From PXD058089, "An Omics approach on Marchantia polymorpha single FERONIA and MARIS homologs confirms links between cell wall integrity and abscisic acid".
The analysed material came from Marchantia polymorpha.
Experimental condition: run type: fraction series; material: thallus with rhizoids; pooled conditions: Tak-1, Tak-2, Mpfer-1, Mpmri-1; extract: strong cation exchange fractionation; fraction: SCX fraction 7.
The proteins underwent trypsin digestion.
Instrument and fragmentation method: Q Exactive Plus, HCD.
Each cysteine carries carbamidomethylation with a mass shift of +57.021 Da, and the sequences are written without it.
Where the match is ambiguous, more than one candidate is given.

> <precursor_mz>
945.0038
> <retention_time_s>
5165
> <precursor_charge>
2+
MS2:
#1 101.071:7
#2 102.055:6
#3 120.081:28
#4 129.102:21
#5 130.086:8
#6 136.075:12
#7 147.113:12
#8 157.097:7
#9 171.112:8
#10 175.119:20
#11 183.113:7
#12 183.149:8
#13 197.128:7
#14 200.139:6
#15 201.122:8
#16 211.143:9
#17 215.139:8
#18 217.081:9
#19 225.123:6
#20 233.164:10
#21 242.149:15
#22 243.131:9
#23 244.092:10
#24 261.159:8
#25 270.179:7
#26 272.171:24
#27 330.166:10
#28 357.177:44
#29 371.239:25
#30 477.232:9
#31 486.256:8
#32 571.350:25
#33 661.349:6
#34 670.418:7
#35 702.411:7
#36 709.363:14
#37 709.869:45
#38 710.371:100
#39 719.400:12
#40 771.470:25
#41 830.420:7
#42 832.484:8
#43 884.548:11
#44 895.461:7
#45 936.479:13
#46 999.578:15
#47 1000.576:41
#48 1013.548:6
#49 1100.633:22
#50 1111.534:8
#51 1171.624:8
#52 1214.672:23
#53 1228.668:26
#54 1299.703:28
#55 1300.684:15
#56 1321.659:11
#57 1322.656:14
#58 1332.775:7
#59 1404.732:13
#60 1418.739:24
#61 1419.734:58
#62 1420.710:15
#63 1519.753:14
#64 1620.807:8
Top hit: FISELAGGNPALSGLSLSR [0.90]
Molecular formula: C83H137N23O27; Backbone bonds with an ion: 9 of 18; Precursor neutral mass: 1887.993 Da
Ion assignments: {"y10": 1000.58, "Imm-F": 120.08, "y14": 1299.70, "y13": 1228.67, "y1": 175.12, "int(LAG)": 242.15, "precursor-NH3(2+)": 936.48, "y7": 719.40, "int(ISE)": 330.17, "a2": 233.16, "b4": 477.23, "y8": 832.48, "y12": 1171.62, "b2": 261.16, "Imm-E": 102.06, "b6": 661.35}